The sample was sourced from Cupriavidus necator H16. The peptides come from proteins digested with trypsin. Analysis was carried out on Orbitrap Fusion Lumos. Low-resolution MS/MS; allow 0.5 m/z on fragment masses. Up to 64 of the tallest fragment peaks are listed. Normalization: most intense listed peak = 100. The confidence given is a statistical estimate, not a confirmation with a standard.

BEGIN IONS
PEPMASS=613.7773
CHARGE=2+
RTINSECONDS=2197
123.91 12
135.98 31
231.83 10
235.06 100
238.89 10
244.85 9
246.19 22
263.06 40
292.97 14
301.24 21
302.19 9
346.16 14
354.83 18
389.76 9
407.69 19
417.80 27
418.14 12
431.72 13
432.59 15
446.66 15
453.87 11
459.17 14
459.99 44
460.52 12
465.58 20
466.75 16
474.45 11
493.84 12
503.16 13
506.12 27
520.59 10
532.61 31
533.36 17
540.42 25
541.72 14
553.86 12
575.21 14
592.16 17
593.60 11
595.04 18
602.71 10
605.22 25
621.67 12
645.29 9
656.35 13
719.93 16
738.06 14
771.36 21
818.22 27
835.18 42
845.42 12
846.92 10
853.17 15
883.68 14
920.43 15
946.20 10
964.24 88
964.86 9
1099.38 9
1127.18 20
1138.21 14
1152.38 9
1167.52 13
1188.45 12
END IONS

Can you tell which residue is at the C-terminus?
That is arginine (R).

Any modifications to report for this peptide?
Yes (oxidation on M5).

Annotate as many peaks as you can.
[(135.98, "Imm-Y"), (231.83, "y2"), (235.06, "a2"), (244.85, "b2-H2O"), (263.06, "b2"), (346.16, "y3"), (418.14, "y7++"), (459.99, "y4"), (835.18, "y7"), (946.20, "y8-H2O"), (964.24, "y8"), (1127.18, "y9")]

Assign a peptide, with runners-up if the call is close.
VYEDM(+15.99)INNGR
Confidence in the match: 99%
Next best: n/a

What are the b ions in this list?
b2.